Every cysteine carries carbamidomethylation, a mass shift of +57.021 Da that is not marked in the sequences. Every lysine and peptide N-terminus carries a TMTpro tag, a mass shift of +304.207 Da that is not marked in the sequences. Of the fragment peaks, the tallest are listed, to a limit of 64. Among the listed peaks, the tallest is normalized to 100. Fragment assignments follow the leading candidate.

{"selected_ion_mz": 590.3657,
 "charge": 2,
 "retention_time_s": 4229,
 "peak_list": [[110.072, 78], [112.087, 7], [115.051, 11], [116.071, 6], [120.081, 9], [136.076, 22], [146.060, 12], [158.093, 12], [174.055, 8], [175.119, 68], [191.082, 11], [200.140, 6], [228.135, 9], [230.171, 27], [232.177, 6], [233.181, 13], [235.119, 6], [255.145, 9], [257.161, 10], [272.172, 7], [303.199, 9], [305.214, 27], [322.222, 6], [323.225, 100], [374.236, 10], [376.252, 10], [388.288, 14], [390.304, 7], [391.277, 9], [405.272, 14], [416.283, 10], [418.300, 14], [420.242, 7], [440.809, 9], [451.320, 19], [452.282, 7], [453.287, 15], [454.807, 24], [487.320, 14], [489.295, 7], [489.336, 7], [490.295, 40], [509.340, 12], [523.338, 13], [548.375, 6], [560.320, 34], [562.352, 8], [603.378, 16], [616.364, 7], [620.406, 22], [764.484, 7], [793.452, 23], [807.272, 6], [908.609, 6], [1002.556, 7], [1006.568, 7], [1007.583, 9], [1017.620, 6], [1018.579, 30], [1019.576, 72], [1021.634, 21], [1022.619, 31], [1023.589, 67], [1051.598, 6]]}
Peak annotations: 175.119 = y1 +R, 376.252 = b1 +A, 490.295 = b2 +N, 603.378 = b3 +I, 793.452 = b4 +W[Trp->Kynurenin], 158.093 = y1-NH3, 257.161 = y2-NH3, 560.320 = y4-NH3, 112.087 = imm. R-NH3, 305.214 = cleaved tag
Possible peptides:
- ANIW[Trp->Kynurenin]LVR, 0.90
Molecular formula: C48[13C]7H91N13[15N]2O13 | Calculated mass: 1178.7096 Da | Backbone bonds with an ion: 5 of 6 | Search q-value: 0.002 | Observed mass: 1178.717 Da | Residues whose order the peaks leave open: L5-V6

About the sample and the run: The sample: organism: Homo sapiens; influenza A virus; strain: A549; material: cells; fraction: F13. For digestion, trypsin was used. Fragmentation method: HCD.